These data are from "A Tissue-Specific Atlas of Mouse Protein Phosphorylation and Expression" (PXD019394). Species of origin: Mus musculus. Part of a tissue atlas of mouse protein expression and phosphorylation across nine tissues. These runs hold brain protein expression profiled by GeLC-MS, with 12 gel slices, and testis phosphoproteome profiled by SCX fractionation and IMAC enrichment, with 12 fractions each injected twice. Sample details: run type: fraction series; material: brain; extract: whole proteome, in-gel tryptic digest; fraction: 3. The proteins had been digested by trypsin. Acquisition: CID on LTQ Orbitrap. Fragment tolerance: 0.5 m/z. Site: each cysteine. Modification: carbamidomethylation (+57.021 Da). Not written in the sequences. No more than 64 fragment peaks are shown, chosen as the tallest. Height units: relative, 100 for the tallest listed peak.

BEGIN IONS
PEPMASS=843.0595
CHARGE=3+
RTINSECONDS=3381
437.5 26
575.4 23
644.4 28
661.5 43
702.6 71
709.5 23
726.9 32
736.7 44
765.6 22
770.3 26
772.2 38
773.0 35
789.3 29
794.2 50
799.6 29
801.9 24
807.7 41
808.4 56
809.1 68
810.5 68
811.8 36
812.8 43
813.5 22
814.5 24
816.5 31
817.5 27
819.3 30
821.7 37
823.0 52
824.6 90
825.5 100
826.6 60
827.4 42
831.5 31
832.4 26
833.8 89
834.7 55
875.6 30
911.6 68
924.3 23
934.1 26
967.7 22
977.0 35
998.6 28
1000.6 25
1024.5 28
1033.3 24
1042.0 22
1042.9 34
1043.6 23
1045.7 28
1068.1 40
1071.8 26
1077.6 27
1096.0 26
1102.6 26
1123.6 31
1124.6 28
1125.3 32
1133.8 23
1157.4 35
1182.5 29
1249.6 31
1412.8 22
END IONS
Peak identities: y6 (661.5) | y7 +Y (824.6) | y8 +S (911.6) | y12^2 (702.6) | y14^2 +YV (833.8) | y17^2 +TND (998.6) | y18^2 +S (1042.0) | b10 (1024.5) | b11 +V (1123.6) | b14^2 +SQN (726.9) | b15^2 +Y (808.4) | b18^2 +SYS (977.0) | b21^2 +SIL (1133.8) | y6-NH3 (644.4) | y18-H2O^2 (1033.3) | b15-H2O^2 (799.6) | b20-H2O^2 (1068.1) | b11 isotope (1124.6)
Proposed sequence: EGSVASTNDYVSQNYSYSSILNK via the M+1 peak (fairly high)
Modifications: none
Chemical formula: C108H164N28O42
Monoisotopic mass: 2525.1558 Da
Explained intensity: 32%
Bond coverage: 11 of 22
Order not shown by the fragments: E1-A5, T7-D9, S12-N14, S19-L21, N22-K23